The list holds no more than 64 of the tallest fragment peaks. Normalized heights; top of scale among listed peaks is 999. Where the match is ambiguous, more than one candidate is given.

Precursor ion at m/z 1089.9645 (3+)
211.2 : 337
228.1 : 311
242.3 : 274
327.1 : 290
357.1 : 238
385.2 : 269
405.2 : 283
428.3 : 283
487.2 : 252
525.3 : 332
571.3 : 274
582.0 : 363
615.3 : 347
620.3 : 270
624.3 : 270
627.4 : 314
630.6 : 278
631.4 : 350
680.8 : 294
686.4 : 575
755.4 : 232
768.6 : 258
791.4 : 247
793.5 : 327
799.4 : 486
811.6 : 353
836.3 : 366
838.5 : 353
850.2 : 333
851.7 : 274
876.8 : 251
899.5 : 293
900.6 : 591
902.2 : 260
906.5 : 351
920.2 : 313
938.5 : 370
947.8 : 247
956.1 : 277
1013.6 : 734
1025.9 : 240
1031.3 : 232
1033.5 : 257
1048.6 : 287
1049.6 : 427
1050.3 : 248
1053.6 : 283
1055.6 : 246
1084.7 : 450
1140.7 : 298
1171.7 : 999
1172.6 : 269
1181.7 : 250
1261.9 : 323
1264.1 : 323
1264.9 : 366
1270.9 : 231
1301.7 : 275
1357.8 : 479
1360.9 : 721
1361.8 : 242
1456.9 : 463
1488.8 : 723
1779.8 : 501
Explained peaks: 385.2 [y3]; 615.3 [y5]; 686.4 [y6]; 799.4 [y7]; 900.6 [y8]; 1013.6 [y9]; 1084.7 [y10]; 1171.7 [y11]; 1270.9 [y12]; 1357.8 [y13]; 1456.9 [y14]; 1779.8 [y17]; 1053.6 [y20^2]; 791.4 [b8]; 1049.6 [b10]; 525.3 [b10^2]; 582.0 [b11^2]; 1261.9 [b12]; 631.4 [b12^2]; 1360.9 [b13]; 680.8 [b13^2]; 1488.8 [b14]; 793.5 [b15^2]; 850.2 [b16^2]; 906.5 [b17^2]; 956.1 [b18^2]; 1172.6 [y11 isotope]; 1361.8 [b13 isotope]
Matches:
#1 K[Label:13C(6)15N(2)]GGISNILEELVVQPLLVSVSALTLATETVR[Label:13C(6)15N(4)] (confidence 0.99)
PTMs: a heavy SILAC label on K1 and a heavy SILAC label on R31
Chemical formula: C133[13C]12H253N31[15N]6O46
Theoretical neutral mass: 3266.8820 Da
Share of listed intensity explained: 54%

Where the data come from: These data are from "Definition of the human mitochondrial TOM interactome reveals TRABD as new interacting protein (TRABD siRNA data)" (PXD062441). Species: Homo sapiens. Recorded for this sample: strain: HEK293 Flp-In T-REx; material: whole cell lysate; medium: SILAC DMEM high glucose with 10% dialyzed FBS; time: 72 h after siRNA transfection; silac mix: TRABD siRNA versus non-targeting siRNA. Digestion protease: trypsin. Which instrument and fragmentation? Orbitrap Ascend and HCD. The fragment scans are low resolution (about ±0.5 m/z).